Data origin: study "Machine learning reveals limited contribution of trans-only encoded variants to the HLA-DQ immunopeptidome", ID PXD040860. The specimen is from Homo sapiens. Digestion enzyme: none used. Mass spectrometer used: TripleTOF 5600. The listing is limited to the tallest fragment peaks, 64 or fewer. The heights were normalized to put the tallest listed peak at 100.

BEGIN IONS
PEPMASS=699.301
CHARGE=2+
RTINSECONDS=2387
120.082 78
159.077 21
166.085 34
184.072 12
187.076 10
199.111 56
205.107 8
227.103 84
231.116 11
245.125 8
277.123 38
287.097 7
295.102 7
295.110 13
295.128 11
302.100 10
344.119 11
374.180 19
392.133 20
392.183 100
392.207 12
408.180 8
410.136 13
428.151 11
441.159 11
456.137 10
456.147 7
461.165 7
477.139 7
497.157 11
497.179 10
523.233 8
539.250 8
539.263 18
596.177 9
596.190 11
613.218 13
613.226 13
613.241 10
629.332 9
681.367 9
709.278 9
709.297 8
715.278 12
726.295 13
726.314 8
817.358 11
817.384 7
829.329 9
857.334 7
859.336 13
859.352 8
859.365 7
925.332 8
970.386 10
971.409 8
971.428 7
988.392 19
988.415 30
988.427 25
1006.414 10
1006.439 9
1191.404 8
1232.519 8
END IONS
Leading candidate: DADGNGTIDFPEF
Certainty: very high
Lower-ranked matches: none found
Modified residues: none
Chemical formula: C61H84N14O24
Calculated mass: 1396.5783 Da
Explained intensity: 42%
Bonds covered: 6 of 12
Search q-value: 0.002
Protein's organism: Homo sapiens
Order not shown by the fragments: D1-A2, G4-D9
Fragment matches: 392.183 (y3), 120.082 (immonium F), 277.123 (y2-H2O), 166.085 (y1), 159.077 (a2), 988.392 (b10-H2O), 374.180 (y3-H2O), 613.218 (b7-H2O), 859.336 (b9), 295.128 (y2), 344.119 (DGNG internal), 1006.414 (b10), 187.076 (b2), 456.137 (b5-NH3), 302.100 (b3), 539.250 (y4), 1232.519 (b12), 726.314 (b8-H2O), 287.097 (DGN internal)